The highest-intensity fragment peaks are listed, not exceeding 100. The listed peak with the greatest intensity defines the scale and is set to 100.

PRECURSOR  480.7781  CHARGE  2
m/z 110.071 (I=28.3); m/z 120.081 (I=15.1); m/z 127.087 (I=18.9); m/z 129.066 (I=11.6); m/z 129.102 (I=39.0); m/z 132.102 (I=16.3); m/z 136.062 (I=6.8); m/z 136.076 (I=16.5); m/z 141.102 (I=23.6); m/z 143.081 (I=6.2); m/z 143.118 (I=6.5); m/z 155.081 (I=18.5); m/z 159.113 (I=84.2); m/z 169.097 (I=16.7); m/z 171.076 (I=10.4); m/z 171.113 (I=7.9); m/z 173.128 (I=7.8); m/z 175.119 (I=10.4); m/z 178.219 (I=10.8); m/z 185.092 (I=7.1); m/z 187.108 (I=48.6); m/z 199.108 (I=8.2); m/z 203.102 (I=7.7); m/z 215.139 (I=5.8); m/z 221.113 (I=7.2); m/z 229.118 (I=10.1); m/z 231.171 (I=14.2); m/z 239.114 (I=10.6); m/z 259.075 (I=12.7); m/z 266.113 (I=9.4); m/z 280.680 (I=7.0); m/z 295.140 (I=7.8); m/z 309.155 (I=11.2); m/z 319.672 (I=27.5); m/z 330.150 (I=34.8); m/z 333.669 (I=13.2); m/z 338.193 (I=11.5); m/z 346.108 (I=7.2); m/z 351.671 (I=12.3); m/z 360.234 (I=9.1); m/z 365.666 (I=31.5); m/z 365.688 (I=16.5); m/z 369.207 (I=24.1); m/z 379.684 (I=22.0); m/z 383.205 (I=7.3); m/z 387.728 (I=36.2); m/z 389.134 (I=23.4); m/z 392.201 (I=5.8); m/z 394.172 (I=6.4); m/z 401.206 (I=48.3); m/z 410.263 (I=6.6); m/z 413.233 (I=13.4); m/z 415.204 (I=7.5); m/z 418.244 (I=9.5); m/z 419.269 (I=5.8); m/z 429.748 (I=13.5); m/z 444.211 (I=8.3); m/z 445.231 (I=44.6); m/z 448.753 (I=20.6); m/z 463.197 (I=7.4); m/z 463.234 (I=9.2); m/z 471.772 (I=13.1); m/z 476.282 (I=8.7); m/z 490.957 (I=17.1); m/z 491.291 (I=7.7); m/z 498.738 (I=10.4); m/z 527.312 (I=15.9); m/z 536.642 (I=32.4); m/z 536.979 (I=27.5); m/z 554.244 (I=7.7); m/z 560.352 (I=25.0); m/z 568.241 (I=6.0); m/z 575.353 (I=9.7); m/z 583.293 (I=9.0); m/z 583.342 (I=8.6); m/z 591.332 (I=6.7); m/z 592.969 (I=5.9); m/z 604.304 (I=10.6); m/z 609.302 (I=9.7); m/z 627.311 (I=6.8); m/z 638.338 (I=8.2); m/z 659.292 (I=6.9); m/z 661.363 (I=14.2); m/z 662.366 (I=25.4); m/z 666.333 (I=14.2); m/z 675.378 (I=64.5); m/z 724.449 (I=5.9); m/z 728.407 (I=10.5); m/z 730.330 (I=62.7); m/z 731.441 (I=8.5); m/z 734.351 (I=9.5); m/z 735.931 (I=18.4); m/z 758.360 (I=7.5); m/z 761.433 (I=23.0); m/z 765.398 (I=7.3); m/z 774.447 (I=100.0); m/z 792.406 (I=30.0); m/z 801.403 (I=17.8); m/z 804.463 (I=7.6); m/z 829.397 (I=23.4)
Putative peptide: SVVDSIGKR, probability 98%
Modifications: none
Elemental formula: C40H73N13O14
Intensity explained: 28%
Protein match: LON peptidase N-terminal domain and RING finger protein 3 (LONRF3, Q496Y0)
Species: Homo sapiens
Precursor neutral mass: 959.542 Da
Order not fixed by the main ion series: S1-V2, S5-I6, G7-K8
Peak labels:
  159.113 a2
  169.097 b2-18
  175.119 y1
  187.108 b2
  280.680 y5^2+
  338.193 y6^2+
  360.234 y3
  387.728 y7^2+
  401.206 b4
  471.772 p-18^2+
  560.352 y5
  675.378 y6
  774.447 y7
Likely interfering peptide: APSRNGM(ox)VL [z=2] - y1 132.102, y2 231.171, b6 583.293, b7 730.330, y7 792.406, b8 829.397

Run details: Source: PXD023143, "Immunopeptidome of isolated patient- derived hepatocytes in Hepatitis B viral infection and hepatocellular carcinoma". Sampled organism(s): Homo sapiens. Sample details: extract: HLA-I bound peptides (immunoprecipitation). Which protease was used? None; the peptides were measured undigested. Instrument: Orbitrap Fusion Lumos (fragmentation by HCD).